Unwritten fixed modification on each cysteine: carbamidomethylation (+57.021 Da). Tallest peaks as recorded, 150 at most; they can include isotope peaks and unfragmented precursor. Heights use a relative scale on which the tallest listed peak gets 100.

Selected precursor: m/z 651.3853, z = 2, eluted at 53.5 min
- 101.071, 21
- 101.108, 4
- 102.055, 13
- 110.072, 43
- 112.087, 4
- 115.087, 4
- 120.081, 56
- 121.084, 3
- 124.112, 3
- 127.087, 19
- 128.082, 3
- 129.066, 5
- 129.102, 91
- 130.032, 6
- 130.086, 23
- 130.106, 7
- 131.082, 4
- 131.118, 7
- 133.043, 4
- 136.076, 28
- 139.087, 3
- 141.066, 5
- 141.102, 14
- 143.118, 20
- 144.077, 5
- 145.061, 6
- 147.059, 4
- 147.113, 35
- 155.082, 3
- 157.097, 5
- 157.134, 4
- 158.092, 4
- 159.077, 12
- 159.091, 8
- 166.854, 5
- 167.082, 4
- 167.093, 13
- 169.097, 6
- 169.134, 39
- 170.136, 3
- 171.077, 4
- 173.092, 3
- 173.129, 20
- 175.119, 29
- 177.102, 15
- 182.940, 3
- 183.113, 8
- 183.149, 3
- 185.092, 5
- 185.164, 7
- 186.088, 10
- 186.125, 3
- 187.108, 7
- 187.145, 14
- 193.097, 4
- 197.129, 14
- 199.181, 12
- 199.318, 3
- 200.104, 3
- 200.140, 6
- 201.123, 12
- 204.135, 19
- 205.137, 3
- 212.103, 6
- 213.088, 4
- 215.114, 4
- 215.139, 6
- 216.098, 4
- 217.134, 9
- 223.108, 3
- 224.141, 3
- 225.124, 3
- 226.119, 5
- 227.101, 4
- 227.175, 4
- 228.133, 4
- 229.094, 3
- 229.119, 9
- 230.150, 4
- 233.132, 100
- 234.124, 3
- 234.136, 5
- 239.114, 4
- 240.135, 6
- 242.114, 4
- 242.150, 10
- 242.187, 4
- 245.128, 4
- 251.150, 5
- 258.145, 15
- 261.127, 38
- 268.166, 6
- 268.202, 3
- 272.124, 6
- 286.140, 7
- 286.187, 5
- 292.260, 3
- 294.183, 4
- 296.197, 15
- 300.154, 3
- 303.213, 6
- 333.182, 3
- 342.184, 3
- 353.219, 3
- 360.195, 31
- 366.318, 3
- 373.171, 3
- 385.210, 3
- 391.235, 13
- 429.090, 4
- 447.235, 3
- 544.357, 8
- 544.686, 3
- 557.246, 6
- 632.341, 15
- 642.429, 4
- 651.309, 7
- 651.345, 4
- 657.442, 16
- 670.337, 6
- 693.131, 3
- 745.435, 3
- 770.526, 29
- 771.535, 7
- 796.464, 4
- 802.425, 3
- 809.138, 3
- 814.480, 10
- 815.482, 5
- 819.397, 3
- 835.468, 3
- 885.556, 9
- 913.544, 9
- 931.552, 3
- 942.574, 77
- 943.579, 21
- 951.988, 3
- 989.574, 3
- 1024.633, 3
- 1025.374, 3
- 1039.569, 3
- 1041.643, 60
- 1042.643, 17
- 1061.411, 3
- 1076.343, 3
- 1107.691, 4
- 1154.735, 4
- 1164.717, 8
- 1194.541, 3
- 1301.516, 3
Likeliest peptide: M[Oxidation]LVGDIIQIRK
Confidence: 0.99
Modifications: oxidation on M1 | Error: +1.8 ppm | Species: Homo sapiens | Residues the ladder does not order: Q8-I9
Peak identities:
Imm-Q: 101.071
Imm-K: 101.108
Imm-R-NH3: 112.087
y1-H2O: 129.102
y1-NH3: 130.086
y1-H2O 13C: 130.106
y1: 147.113
b2-CH4SO: 197.129
a2: 233.132
a2 13C: 234.136
b2: 261.127
internal-VGD: 272.124
internal-GDI: 286.140
y2-NH3: 286.187
b3-CH4SO: 296.197
y2: 303.213
b3-H2O: 342.184
b4-CH4SO: 353.219
b3: 360.195
internal-LVGD: 385.210
y4: 544.357
y5: 657.442
y6: 770.526
y6 13C: 771.535
y7: 885.556
y8: 942.574
y8 13C: 943.579
y9: 1041.643
y9 13C: 1042.643
y10: 1154.735

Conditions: Sample from Homo sapiens. Experimental condition: clinical group: histologically normal; time: adult; material: CD8+ T cells; extract: SDS-PAGE gel protein fractionation; method: gel fractionation, LTQ Orbitrap Velos; fraction: 31. Proteins were subjected to digestion with trypsin. The fragments were produced by HCD.